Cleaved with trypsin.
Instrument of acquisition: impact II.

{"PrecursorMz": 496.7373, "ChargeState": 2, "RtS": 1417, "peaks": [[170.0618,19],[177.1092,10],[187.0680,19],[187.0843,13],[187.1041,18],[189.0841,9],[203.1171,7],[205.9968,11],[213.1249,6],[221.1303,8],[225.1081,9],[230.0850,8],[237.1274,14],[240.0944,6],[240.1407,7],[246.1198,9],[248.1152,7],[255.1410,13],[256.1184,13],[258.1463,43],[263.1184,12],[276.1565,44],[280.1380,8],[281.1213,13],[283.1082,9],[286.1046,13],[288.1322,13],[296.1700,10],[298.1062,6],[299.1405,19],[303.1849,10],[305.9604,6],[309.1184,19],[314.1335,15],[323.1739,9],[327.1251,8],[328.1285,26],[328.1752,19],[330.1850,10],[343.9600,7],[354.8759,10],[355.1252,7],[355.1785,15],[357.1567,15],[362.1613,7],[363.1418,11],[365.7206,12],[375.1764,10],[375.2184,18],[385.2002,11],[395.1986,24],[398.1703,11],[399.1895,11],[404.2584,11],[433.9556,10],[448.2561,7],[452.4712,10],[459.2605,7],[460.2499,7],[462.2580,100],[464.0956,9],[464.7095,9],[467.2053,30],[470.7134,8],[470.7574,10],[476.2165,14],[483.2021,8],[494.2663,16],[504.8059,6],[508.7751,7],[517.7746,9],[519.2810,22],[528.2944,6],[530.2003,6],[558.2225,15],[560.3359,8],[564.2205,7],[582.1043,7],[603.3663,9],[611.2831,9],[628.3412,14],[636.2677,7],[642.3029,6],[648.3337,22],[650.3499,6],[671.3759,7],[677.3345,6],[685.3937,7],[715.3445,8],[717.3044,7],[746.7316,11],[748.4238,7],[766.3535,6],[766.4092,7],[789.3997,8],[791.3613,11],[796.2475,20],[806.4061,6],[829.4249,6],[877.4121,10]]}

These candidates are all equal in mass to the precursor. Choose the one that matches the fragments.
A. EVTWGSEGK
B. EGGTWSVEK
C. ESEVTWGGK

B, namely EGGTWSVEK.

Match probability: 98%
Matched peaks:
- 462.26: y4
- 276.16: y2
- 258.15: y2-H2O
- 395.20: y7-NH3++
- 648.33: y5
- 187.07: b2
- 375.22: y3
- 327.13: b4-H2O
- 806.41: y7